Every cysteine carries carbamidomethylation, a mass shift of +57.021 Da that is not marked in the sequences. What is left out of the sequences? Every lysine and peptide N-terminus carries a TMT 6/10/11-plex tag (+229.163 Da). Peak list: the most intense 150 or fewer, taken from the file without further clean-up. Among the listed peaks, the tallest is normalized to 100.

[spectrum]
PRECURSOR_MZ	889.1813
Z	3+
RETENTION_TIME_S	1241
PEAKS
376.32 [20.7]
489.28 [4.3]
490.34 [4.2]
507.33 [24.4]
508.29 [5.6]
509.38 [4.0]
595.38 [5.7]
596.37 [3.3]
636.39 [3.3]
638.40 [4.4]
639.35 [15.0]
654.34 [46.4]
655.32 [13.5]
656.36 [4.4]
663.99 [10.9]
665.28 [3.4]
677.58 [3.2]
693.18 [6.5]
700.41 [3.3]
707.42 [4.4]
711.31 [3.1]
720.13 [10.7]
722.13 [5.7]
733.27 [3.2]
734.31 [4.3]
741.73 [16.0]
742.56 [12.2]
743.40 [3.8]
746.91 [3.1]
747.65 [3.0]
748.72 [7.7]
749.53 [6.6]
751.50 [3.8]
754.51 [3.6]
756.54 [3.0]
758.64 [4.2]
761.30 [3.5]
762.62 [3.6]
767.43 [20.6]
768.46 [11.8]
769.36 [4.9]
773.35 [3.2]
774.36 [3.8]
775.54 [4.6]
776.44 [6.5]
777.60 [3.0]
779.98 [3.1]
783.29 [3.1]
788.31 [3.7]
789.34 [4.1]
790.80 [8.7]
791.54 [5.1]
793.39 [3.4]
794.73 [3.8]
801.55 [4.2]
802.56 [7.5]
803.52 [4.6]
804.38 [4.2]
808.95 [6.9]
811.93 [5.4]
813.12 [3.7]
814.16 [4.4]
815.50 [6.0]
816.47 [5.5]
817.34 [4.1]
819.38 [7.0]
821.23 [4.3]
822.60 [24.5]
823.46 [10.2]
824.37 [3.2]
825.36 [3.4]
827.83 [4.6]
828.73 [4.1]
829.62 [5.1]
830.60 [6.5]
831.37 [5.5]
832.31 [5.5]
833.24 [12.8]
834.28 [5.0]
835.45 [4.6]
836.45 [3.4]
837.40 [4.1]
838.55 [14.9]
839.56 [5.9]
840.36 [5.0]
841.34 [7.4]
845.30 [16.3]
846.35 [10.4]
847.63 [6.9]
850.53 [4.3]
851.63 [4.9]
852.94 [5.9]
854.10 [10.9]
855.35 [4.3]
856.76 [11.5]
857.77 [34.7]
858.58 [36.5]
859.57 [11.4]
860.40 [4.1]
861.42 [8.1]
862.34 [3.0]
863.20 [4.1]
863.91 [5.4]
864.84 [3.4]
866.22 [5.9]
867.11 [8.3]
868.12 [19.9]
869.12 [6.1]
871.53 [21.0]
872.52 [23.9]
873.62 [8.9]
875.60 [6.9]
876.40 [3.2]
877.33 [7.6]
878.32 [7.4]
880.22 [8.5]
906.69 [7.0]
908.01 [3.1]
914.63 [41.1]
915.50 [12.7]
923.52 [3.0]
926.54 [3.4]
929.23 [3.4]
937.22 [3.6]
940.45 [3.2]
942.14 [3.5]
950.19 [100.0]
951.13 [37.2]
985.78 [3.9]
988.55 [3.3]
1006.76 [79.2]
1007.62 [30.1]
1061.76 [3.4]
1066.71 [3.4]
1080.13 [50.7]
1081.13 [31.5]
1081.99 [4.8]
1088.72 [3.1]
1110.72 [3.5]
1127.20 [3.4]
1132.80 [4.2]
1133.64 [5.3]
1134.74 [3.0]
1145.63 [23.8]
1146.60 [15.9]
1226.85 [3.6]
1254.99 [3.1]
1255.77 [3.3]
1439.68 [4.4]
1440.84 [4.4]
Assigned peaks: y1 (376.32) | y2 (507.33) | y3 (654.34) | y4 (767.43) | y5 (838.55) | b10^2 (663.99) | b13^2 (822.60) | b14^2 (857.77) | b15^2 (914.63) | b16^2 (950.19) | b17^2 (1006.76) | b18^2 (1080.13) | b19^2 (1145.63) | y2 isotope (508.29) | y3 isotope (655.32) | y4 isotope (768.46) | y5 isotope (839.56)
Candidate: STPLEVLEDIIGFALALFMK [fairly high]
Modified residues: only the fixed ones; Chemical formula: C120[13C]8H207N23[15N]2O33S; Mass error: +0.1 ppm; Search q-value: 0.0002; From protein: Superkiller complex protein 3 (SKIC3, Q6PGP7); Protein positions: 1045-1064; Neutral mass: 2664.522 Da; Order taken from the database: S1-I10, I11-F13

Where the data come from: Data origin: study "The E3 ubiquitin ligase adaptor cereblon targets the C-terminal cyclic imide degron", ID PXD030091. Species in the dataset: Homo sapiens and Bos taurus. The study maps C-terminal cyclic imide post-translational modifications in proteins and tests whether the E3 ligase adaptor cereblon recognises them as degrons. Proteomes of tissues (red blood cells, bovine lens) and human cell lines were profiled by TMT-labelled quantitative proteomics to see how cereblon regulates these modifications globally. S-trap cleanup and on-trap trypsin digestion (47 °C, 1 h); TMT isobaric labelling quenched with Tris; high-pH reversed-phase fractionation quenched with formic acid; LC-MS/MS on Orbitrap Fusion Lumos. The sample: strain: HEK293T; material: cells. Cleavage enzyme: trypsin. Spectra were recorded on Orbitrap Fusion Lumos using CID fragmentation. Fragment tolerance: 0.5 m/z.